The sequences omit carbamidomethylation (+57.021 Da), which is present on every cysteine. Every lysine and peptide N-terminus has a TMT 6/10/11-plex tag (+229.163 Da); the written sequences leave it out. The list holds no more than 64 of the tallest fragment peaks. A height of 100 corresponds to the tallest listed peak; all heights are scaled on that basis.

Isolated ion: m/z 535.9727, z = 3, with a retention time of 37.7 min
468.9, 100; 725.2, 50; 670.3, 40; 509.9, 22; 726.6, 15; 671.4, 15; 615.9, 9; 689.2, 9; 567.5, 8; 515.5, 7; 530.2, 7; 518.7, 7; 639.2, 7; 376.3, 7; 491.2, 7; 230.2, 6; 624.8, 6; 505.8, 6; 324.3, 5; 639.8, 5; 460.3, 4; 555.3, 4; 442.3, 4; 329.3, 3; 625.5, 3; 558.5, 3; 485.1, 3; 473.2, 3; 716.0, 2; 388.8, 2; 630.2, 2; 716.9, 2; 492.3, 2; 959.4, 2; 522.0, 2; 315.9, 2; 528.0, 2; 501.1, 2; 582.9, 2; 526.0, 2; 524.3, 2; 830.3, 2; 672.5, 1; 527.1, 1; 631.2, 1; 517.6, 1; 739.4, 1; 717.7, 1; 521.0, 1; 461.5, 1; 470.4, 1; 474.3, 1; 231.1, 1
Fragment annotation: 376.3 [y_1] | 491.2 [y_2] | 324.3 [y_3++] | 468.9 [y_5++] | 639.8 [y_8++] | 329.3 [b_1] | 442.3 [b_2] | 555.3 [b_3] | 670.3 [b_4] | 558.5 [b_7++] | 615.9 [b_8++] | 473.2 [y_2-H2O] | 474.3 [y_2-H2O isotope] | 492.3 [y_2 isotope] | 671.4 [b_4 isotope]
Potential peptides:
1) VILDCERDK (almost certain)
Modifications: only the fixed ones
Formula: C63[13C]8H122N16[15N]2O21S
Mass error: +0.1 ppm
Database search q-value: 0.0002
Protein match: Glutamate receptor 2 (Gria2, P23819)
Location: 207-215
Organism: Mus musculus
Precursor neutral mass: 1604.896 Da
Residues the ladder does not order: C5-E6

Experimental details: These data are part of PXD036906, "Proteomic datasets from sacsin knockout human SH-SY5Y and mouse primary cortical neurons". Taxonomy: Mus musculus. The study asks how loss of sacsin, the protein mutated in the inherited cerebellar ataxia ARSACS, causes cellular deficits. Sacsin knockout and wild type human SH-SY5Y cells and mouse primary cortical neurons were profiled by proteome, phosphoproteome, kinome and surfaceome analyses. The single run here is a TMT-multiplexed primary neuron proteome search result that combines both genotypes. Cleaved with trypsin. The experiment used CID for fragmentation. Fragment m/z values are accurate only to about 0.5.